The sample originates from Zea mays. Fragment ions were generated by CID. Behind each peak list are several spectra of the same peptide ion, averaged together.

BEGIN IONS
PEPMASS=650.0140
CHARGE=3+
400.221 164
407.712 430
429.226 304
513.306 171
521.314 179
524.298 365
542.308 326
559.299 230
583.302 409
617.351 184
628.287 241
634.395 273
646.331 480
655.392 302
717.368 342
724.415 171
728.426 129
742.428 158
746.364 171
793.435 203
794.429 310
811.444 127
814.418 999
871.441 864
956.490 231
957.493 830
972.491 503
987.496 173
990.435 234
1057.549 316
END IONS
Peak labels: [(407.712, "y8++"), (429.226, "b4"), (524.298, "b5-H2O"), (542.308, "b5"), (559.299, "y5"), (646.331, "y6"), (655.392, "b6"), (717.368, "y7"), (724.415, "b7-H2O"), (742.428, "b7"), (811.444, "b8-H2O"), (814.418, "y8"), (871.441, "y9"), (972.491, "y10")]
Candidate sequences:
1. IVESIISSFTGPASSEVPK: 99%
PTMs: none; Calculated monoisotopic mass: 1947.0201 Da; Bond coverage: 10 of 18; Order not shown by the fragments: I1-S4, S8-F9, S15-K19